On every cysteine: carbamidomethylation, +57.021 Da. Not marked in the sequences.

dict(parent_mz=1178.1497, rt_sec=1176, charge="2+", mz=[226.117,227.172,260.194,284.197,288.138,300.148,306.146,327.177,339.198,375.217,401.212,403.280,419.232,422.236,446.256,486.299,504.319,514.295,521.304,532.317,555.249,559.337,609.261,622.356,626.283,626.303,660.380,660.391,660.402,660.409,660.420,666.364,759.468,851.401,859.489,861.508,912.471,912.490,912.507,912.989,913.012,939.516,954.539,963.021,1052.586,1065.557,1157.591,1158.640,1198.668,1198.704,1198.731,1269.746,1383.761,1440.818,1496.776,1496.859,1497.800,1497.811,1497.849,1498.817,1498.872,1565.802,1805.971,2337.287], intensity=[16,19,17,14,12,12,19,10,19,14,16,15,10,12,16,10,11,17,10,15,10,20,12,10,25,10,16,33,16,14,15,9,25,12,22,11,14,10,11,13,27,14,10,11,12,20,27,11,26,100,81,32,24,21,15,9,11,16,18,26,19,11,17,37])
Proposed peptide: LLGFTPTQGGNAPQLTVTLADLK (confident, 99%)
Modifications: none | Molecular formula: C106H175N27O33 | Calculated mass: 2354.2846 Da | Precursor error: +0.1 ppm | Explained intensity: 44% | Backbone bonds with an ion: 15 of 22 | Order not shown by the fragments: P6-Q8, P13-T16, L22-K23
Peaks accounted for: 227.172 b(2); 260.194 y(2); 284.197 b(3); 306.146 GFT internal; 375.217 y(3); 446.256 y(4); 504.319 a(5); 514.295 b(5)-H2O; 532.317 b(5); 555.249 PTQGGN internal; 559.337 y(5); 660.391 y(6); 759.468 y(7); 912.490 y(18)++; 912.989 y(18)++ M+1; 963.021 y(19)++; 1157.591 b(12); 1198.704 y(11); 1269.746 y(12); 1383.761 y(13); 1440.818 y(14); 1497.811 y(15); 1498.817 y(15) M+1; 1805.971 y(18)-H2O

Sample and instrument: Origin (species): Pseudomonas syringae. Peptides were generated by digestion with trypsin. Which instrument? TripleTOF 5600.